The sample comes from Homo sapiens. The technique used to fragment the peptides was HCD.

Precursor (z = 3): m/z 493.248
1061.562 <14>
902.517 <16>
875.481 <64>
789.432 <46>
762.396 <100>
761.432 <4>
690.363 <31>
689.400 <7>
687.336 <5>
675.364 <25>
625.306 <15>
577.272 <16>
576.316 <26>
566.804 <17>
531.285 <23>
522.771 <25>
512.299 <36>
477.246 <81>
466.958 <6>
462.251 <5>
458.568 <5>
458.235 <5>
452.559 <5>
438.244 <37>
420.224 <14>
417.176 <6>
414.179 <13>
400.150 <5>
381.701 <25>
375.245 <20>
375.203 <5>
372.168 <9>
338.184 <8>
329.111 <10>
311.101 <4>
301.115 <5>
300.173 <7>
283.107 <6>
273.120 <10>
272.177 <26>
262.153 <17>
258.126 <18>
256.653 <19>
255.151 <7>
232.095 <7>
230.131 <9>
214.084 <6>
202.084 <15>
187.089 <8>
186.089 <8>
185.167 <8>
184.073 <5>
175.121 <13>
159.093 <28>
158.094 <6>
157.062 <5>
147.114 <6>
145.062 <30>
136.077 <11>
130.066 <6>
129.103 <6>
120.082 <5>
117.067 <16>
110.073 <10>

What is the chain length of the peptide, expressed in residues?
Its length is 13 residues.

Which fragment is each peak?
m/z 110.07: Imm-H
m/z 117.07: a2
m/z 136.08: Imm-Y
m/z 145.06: b2
m/z 158.09: y1-NH3
m/z 159.09: Imm-W
m/z 175.12: y1
m/z 184.07: int SN-H2O
m/z 186.09: int NA
m/z 202.08: int SN
m/z 214.08: b3-H2O
m/z 230.13: int AW-CO
m/z 232.10: b3
m/z 256.65: y4^2
m/z 258.13: int AW
m/z 262.15: y2
m/z 272.18: int WL-CO
m/z 273.12: int SNA
m/z 300.17: int WL
m/z 329.11: b4-NH3
m/z 338.18: y5^2
m/z 372.17: int NAW
m/z 381.70: y6^2
m/z 400.15: b5-NH3
m/z 417.18: b5
m/z 438.24: y7^2
m/z 512.30: y4
m/z 522.77: y8-NH3^2
m/z 531.29: y8^2
m/z 566.80: y9^2
m/z 675.36: y5
m/z 687.34: y12-NH3^2
m/z 762.40: y6
m/z 875.48: y7
m/z 1061.56: y8

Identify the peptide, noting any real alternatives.
SGSNAWLSYHISR (99%)

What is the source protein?
Protocadherin alpha-C1 (PCDHAC1, Q9H158), residues 590 to 602.

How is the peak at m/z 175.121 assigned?
It is y1 at m/z 175.121: the last residue (R), charge 1+.

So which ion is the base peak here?
The ion at m/z 762.396 is y6, corresponding to the last 6 residues (SYHISR), charge 1+.